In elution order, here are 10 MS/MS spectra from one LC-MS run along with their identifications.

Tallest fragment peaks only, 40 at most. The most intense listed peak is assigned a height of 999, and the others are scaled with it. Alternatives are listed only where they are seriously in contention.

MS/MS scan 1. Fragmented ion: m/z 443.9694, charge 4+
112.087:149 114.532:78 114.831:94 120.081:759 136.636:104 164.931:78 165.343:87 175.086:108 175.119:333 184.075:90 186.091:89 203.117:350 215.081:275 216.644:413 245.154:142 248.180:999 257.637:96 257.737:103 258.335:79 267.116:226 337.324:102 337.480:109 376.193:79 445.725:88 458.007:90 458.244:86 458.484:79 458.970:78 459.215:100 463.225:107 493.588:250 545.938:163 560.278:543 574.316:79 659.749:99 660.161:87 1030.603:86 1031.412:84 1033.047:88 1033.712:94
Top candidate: [TMT6plex]-M[Oxidation]FGGSGTSSRPSSNR (prob. 0.90)
Formula: C68[13C]4H118N23[15N]O26S | Cleavages seen: 5 of 14 | From protein: Vimentin (Vim, P20152) | Stretches of unproven order: M1-T7, S8-R10, S13-N14
Explained peaks:
112.087 149 immonium R-NH3
114.532 78 unknown
114.831 94 unknown
120.081 759 immonium F
136.636 104 unknown
164.931 78 unknown
165.343 87 unknown
175.086 108 unknown
175.119 333 y1
184.075 90 unknown
186.091 89 unknown
203.117 350 unknown
215.081 275 unknown
216.644 413 unknown
245.154 142 unknown
248.180 999 unknown
257.637 96 unknown
257.737 103 unknown
258.335 79 unknown
267.116 226 unknown
337.324 102 unknown
337.480 109 unknown
376.193 79 y3
445.725 88 y8++
458.007 90 unknown
458.244 86 unknown
458.484 79 unknown
458.970 78 unknown
459.215 100 unknown
463.225 107 y4
493.588 250 unknown
545.938 163 unknown
560.278 543 y5
574.316 79 b4-CH4SO
659.749 99 unknown
660.161 87 unknown
1030.603 86 unknown
1031.412 84 unknown
1033.047 88 unknown
1033.712 94 unknown

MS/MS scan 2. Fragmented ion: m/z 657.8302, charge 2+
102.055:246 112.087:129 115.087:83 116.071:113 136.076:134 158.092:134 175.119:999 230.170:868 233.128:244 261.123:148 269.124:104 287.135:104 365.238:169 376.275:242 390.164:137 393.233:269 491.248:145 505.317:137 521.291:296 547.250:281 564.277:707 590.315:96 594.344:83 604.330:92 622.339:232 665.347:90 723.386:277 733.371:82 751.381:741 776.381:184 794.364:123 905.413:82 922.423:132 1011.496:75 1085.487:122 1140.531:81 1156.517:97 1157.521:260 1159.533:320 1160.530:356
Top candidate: [TMT6plex]-YQTEPYER (prob. 0.99)
Formula: C56[13C]4H88N13[15N]O19 | Cleavages seen: 6 of 7 | From protein: Peptidyl-prolyl cis-trans isomerase-like 4 (Ppil4, Q9CXG3) | Stretches of unproven order: P5-Y6
Explained peaks:
102.055 246 immonium E
112.087 129 immonium R-NH3
115.087 83 unknown
116.071 113 unknown
136.076 134 immonium Y
158.092 134 y1-NH3
175.119 999 y1
230.170 868 cleaved tag
233.128 244 int(PY-CO)
261.123 148 int(PY)
269.124 104 unknown
287.135 104 y2-NH3
365.238 169 a1
376.275 242 unknown
390.164 137 int(EPY)
393.233 269 b1
491.248 145 unknown
505.317 137 unknown
521.291 296 b2
547.250 281 y4-NH3
564.277 707 y4
590.315 96 unknown
594.344 83 a3
604.330 92 b3-H2O
622.339 232 b3
665.347 90 unknown
723.386 277 a4
733.371 82 b4-H2O
751.381 741 b4
776.381 184 unknown
794.364 123 y6
905.413 82 unknown
922.423 132 y7
1011.496 75 b6
1085.487 122 unknown
1140.531 81 b7
1156.517 97 unknown
1157.521 260 unknown
1159.533 320 unknown
1160.530 356 unknown

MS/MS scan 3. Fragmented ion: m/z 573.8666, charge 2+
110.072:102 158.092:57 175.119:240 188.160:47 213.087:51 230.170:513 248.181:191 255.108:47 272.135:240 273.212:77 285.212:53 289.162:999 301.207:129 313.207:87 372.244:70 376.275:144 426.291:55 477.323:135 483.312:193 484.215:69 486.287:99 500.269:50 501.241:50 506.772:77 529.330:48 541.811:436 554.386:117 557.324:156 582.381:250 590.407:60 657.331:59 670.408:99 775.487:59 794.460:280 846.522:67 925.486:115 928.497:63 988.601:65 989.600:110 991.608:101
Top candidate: [TMT6plex]-AANAITK[TMT6plex] (prob. 0.99)
Formula: C45[13C]8H93N11[15N]2O14 | Cleavages seen: 6 of 6 | From protein: Tropomodulin-3 (Tmod3, Q9JHJ0) | Stretches of unproven order: none
Explained peaks:
110.072 102 unknown
158.092 57 unknown
175.119 240 unknown
188.160 47 unknown
213.087 51 unknown
230.170 513 cleaved tag
248.181 191 unknown
255.108 47 unknown
272.135 240 unknown
273.212 77 a1
285.212 53 unknown
289.162 999 unknown
301.207 129 b1
313.207 87 unknown
372.244 70 b2
376.275 144 y1
426.291 55 unknown
477.323 135 y2
483.312 193 unknown
484.215 69 unknown
486.287 99 b3
500.269 50 unknown
501.241 50 unknown
506.772 77 unknown
529.330 48 a4
541.811 436 unknown
554.386 117 unknown
557.324 156 b4
582.381 250 unknown
590.407 60 y3
657.331 59 unknown
670.408 99 b5
775.487 59 y5
794.460 280 unknown
846.522 67 y6
925.486 115 unknown
928.497 63 unknown
988.601 65 unknown
989.600 110 unknown
991.608 101 unknown

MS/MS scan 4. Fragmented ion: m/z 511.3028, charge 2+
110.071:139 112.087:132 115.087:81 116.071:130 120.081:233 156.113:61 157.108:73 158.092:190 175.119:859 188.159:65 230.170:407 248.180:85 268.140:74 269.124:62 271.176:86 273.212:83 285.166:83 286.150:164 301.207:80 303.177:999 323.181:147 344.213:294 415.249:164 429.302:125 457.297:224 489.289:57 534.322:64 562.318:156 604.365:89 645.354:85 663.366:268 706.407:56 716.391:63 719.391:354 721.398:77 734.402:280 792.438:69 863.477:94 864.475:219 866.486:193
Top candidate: [TMT6plex]-ANFTAIR (prob. 0.99)
Formula: C43[13C]4H77N12[15N]O12 | Cleavages seen: 6 of 6 | From protein: Golgi SNAP receptor complex member 1 (Gosr1, O88630) | Stretches of unproven order: none
Explained peaks:
110.071 139 unknown
112.087 132 immonium R-NH3
115.087 81 unknown
116.071 130 unknown
120.081 233 immonium F
156.113 61 unknown
157.108 73 y1-H2O
158.092 190 y1-NH3
175.119 859 y1
188.159 65 unknown
230.170 407 cleaved tag
248.180 85 unknown
268.140 74 unknown
269.124 62 unknown
271.176 86 y2-NH3
273.212 83 a1
285.166 83 unknown
286.150 164 unknown
301.207 80 b1
303.177 999 unknown
323.181 147 unknown
344.213 294 unknown
415.249 164 b2
429.302 125 unknown
457.297 224 unknown
489.289 57 unknown
534.322 64 a3
562.318 156 b3
604.365 89 unknown
645.354 85 b4-H2O
663.366 268 b4
706.407 56 a5
716.391 63 b5-H2O
719.391 354 unknown
721.398 77 y6
734.402 280 b5
792.438 69 unknown
863.477 94 unknown
864.475 219 unknown
866.486 193 unknown

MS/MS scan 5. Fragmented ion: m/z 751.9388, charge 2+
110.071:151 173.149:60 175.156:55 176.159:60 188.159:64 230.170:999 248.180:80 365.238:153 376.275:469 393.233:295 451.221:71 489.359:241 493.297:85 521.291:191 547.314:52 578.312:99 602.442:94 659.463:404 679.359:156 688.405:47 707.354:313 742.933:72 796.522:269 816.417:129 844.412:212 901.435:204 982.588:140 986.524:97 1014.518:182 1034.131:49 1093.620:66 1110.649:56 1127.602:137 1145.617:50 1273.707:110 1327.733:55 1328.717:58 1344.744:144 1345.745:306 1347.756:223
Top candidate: [TMT6plex]-YQGEHGLLK[TMT6plex] (prob. 0.99)
Formula: C63[13C]8H113N15[15N]2O18 | Cleavages seen: 8 of 8 | From protein: CCA tRNA nucleotidyltransferase 1, mitochondrial (Trnt1, Q8K1J6) | Stretches of unproven order: none
Explained peaks:
110.071 151 immonium H
173.149 60 unknown
175.156 55 unknown
176.159 60 unknown
188.159 64 unknown
230.170 999 cleaved tag
248.180 80 unknown
365.238 153 a1
376.275 469 y1
393.233 295 b1
451.221 71 b6++
489.359 241 y2
493.297 85 a2
521.291 191 b2
547.314 52 y8-NH3++
578.312 99 b3
602.442 94 y3
659.463 404 y4
679.359 156 a4
688.405 47 unknown
707.354 313 b4
742.933 72 parent-H2O++
796.522 269 y5
816.417 129 a5
844.412 212 b5
901.435 204 b6
982.588 140 y7
986.524 97 a7
1014.518 182 b7
1034.131 49 unknown
1093.620 66 y8-NH3
1110.649 56 y8
1127.602 137 b8
1145.617 50 unknown
1273.707 110 unknown
1327.733 55 unknown
1328.717 58 unknown
1344.744 144 unknown
1345.745 306 unknown
1347.756 223 unknown

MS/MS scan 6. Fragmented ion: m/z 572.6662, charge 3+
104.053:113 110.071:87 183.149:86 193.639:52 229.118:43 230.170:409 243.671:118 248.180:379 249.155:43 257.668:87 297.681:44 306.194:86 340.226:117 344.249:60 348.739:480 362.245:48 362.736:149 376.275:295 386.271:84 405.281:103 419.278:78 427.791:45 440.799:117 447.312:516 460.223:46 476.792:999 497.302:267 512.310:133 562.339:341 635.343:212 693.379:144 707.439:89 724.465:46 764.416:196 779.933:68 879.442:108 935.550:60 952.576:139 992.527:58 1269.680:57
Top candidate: [TMT6plex]-RQPILDAMDAK[TMT6plex] (prob. 0.99)
Formula: C69[13C]8H132N18[15N]2O21S | Cleavages seen: 10 of 10 | From protein: Serine/threonine-protein kinase 3 (Stk3, Q9JI10) | Stretches of unproven order: none
Explained peaks:
104.053 113 immonium M
110.071 87 unknown
183.149 86 unknown
193.639 52 b1++
229.118 43 int(LD)
230.170 409 cleaved tag
243.671 118 unknown
248.180 379 unknown
249.155 43 b2-NH3++
257.668 87 b2++
297.681 44 b3-NH3++
306.194 86 b3++
340.226 117 unknown
344.249 60 unknown
348.739 480 unknown
362.245 48 unknown
362.736 149 b4++
376.275 295 y1
386.271 84 b1
405.281 103 unknown
419.278 78 b5++
427.791 45 unknown
440.799 117 unknown
447.312 516 y2
460.223 46 unknown
476.792 999 b6++
497.302 267 b2-NH3
512.310 133 b7++
562.339 341 y3
635.343 212 b9++
693.379 144 y4
707.439 89 b4-NH3
724.465 46 b4
764.416 196 y5
779.933 68 unknown
879.442 108 y6
935.550 60 b6-NH3
952.576 139 b6
992.527 58 y7
1269.680 57 b9

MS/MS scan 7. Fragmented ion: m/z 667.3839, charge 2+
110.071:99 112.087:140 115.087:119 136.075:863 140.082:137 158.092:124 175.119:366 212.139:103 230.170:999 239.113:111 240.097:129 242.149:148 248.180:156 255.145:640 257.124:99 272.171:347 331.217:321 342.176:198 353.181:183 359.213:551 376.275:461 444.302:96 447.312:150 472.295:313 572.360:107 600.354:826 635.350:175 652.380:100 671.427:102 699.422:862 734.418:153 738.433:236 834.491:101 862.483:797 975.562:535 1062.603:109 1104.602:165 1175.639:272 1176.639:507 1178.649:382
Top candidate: [TMT6plex]-ELQVYISPR (prob. 0.99)
Formula: C58[13C]4H101N14[15N]O17 | Cleavages seen: 8 of 8 | Stretches of unproven order: none
Explained peaks:
110.071 99 unknown
112.087 140 immonium R-NH3
115.087 119 unknown
136.075 863 immonium Y
140.082 137 unknown
158.092 124 y1-NH3
175.119 366 y1
212.139 103 unknown
230.170 999 cleaved tag
239.113 111 unknown
240.097 129 unknown
242.149 148 int(LQ)
248.180 156 unknown
255.145 640 y2-NH3
257.124 99 unknown
272.171 347 y2
331.217 321 a1
342.176 198 y3-NH3
353.181 183 unknown
359.213 551 b1
376.275 461 unknown
444.302 96 a2
447.312 150 unknown
472.295 313 b2
572.360 107 a3
600.354 826 b3
635.350 175 y5
652.380 100 unknown
671.427 102 a4
699.422 862 b4
734.418 153 y6
738.433 236 unknown
834.491 101 a5
862.483 797 b5
975.562 535 b6
1062.603 109 b7
1104.602 165 unknown
1175.639 272 unknown
1176.639 507 unknown
1178.649 382 unknown

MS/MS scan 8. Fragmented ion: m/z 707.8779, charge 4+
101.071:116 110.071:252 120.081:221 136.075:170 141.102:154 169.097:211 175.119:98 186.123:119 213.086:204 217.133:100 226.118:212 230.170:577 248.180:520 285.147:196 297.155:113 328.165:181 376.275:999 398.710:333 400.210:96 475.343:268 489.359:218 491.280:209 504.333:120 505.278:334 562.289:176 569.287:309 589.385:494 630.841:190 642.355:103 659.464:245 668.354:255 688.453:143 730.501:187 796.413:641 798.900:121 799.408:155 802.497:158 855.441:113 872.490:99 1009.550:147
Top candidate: [TMT6plex]-SHDVQPFTYTPDPAGALNVNVK[TMT6plex] (prob. 0.90)
Formula: C122[13C]8H200N30[15N]2O38 | Cleavages seen: 8 of 21 | From protein: MKIAA0827 protein (Nfat5, Q80TR0) | Stretches of unproven order: S1-D3, P6-L17
Explained peaks:
101.071 116 immonium Q
110.071 252 immonium H
120.081 221 immonium F
136.075 170 immonium Y
141.102 154 int(PA-CO)
169.097 211 int(PA)
175.119 98 unknown
186.123 119 unknown
213.086 204 int(PD)
217.133 100 unknown
226.118 212 int(QP)
230.170 577 cleaved tag
248.180 520 unknown
285.147 196 b3++
297.155 113 int(PAGA)
328.165 181 unknown
376.275 999 y1
398.710 333 b5++
400.210 96 unknown
475.343 268 y2
489.359 218 unknown
491.280 209 unknown
504.333 120 unknown
505.278 334 unknown
562.289 176 b8-H2O++
569.287 309 b3
589.385 494 y3
630.841 190 unknown
642.355 103 unknown
659.464 245 unknown
668.354 255 b4
688.453 143 y4
730.501 187 unknown
796.413 641 b5
798.900 121 unknown
799.408 155 unknown
802.497 158 y5
855.441 113 unknown
872.490 99 unknown
1009.550 147 unknown

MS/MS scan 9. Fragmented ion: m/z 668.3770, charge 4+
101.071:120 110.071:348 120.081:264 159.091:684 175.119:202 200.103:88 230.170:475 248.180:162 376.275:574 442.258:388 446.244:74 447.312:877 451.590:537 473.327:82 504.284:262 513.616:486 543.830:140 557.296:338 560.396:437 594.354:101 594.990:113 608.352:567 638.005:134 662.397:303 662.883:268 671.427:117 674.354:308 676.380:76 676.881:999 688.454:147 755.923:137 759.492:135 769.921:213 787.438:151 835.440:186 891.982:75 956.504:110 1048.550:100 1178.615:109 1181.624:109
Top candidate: [TMT6plex]-LEQEK[TMT6plex]EHWMLEAQLAK[TMT6plex] (prob. 0.99)
Formula: C112[13C]12H199N26[15N]3O33S | Cleavages seen: 11 of 15 | From protein: Protein phosphatase 1 regulatory subunit 21 (Ppp1r21, Q3TDD9) | Stretches of unproven order: L1-K5
Explained peaks:
101.071 120 immonium Q
110.071 348 immonium H
120.081 264 unknown
159.091 684 immonium W
175.119 202 unknown
200.103 88 int(AQ)
230.170 475 cleaved tag
248.180 162 unknown
376.275 574 y1
442.258 388 unknown
446.244 74 unknown
447.312 877 y2
451.590 537 b7+++
473.327 82 unknown
504.284 262 unknown
513.616 486 b8+++
543.830 140 b5++
557.296 338 b9+++
560.396 437 y3
594.354 101 unknown
594.990 113 b10+++
608.352 567 b6++
638.005 134 b11+++
662.397 303 unknown
662.883 268 unknown
671.427 117 y4-NH3
674.354 308 unknown
676.380 76 unknown
676.881 999 b7++
688.454 147 y4
755.923 137 unknown
759.492 135 y5
769.921 213 b8++
787.438 151 unknown
835.440 186 b9++
891.982 75 b10++
956.504 110 b11++
1048.550 100 unknown
1178.615 109 unknown
1181.624 109 unknown

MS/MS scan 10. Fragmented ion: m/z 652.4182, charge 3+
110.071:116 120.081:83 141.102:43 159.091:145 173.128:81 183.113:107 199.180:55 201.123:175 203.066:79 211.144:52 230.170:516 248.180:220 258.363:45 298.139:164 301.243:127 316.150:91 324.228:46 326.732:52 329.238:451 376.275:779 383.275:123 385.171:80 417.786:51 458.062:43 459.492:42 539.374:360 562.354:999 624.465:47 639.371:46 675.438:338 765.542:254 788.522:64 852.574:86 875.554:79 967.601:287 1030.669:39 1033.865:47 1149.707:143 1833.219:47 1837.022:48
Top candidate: [TMT6plex]-VPLLLSDLSLLWK[TMT6plex] (prob. 0.99)
Formula: C89[13C]8H161N17[15N]2O22 | Cleavages seen: 10 of 12 | From protein: Trafficking protein particle complex 8 (Trappc8, A0A286YCX6) | Stretches of unproven order: P2-L3
Explained peaks:
110.071 116 unknown
120.081 83 unknown
141.102 43 unknown
159.091 145 immonium W
173.128 81 int(LS-CO)
183.113 107 int(LS-H2O)
199.180 55 unknown
201.123 175 int(LS)
203.066 79 int(SD)
211.144 52 int(PL)
230.170 516 cleaved tag
248.180 220 unknown
258.363 45 unknown
298.139 164 int(LSD-H2O)
301.243 127 a1
316.150 91 int(LSD)
324.228 46 int(PLL)
326.732 52 unknown
329.238 451 b1
376.275 779 y1
383.275 123 unknown
385.171 80 unknown
417.786 51 unknown
458.062 43 unknown
459.492 42 unknown
539.374 360 b3
562.354 999 y2
624.465 47 unknown
639.371 46 int(PLLLSD)
675.438 338 y3
765.542 254 b5
788.522 64 y4
852.574 86 b6
875.554 79 y5
967.601 287 b7
1030.669 39 unknown
1033.865 47 unknown
1149.707 143 b9-H2O
1833.219 47 unknown
1837.022 48 unknown

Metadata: Sample source (organism): Mus musculus. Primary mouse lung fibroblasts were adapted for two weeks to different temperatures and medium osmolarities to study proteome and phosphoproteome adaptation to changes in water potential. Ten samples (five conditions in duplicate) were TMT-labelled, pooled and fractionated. The sample: material: primary lung fibroblasts; tmt channels: control, hypoosmotic, hyperosmotic, low temperature, high temperature (duplicates) mixed in one run. Proteolysis was carried out with trypsin. Measured on Q Exactive (HCD).